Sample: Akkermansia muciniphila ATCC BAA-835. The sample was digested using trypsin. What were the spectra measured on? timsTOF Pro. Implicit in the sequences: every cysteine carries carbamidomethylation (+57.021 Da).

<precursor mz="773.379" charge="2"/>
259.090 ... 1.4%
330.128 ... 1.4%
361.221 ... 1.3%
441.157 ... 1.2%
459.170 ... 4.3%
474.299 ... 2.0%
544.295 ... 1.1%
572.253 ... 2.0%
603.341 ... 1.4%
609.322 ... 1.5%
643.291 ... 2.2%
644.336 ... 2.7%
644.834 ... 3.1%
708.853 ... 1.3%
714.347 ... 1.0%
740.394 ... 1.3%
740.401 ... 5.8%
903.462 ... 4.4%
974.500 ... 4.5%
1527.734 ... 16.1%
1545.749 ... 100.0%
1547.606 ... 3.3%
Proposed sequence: EEAELAYHELVSR, 0.99
Mods: none
Chemical formula: C67H104N18O24
Calculated mass: 1544.7471 Da
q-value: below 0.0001
Protein match: Elongation factor G (fusA, B2UMU2)
Protein positions: 228-240
Species: Akkermansia muciniphila
Measured neutral mass: 1544.743 Da
Residues whose order the peaks leave open: V11-R13
Fragment assignments: 259.090 b2 | 330.128 b3 | 361.221 y3 | 441.157 b4-H2O | 459.170 b4 | 474.299 y4 | 544.295 y9²⁺ | 572.253 b5 | 603.341 y5 | 643.291 b6 | 644.336 y11²⁺ | 644.834 y11²⁺+i | 708.853 y12²⁺ | 740.401 y6 | 903.462 y7 | 974.500 y8 | 1545.749 precursor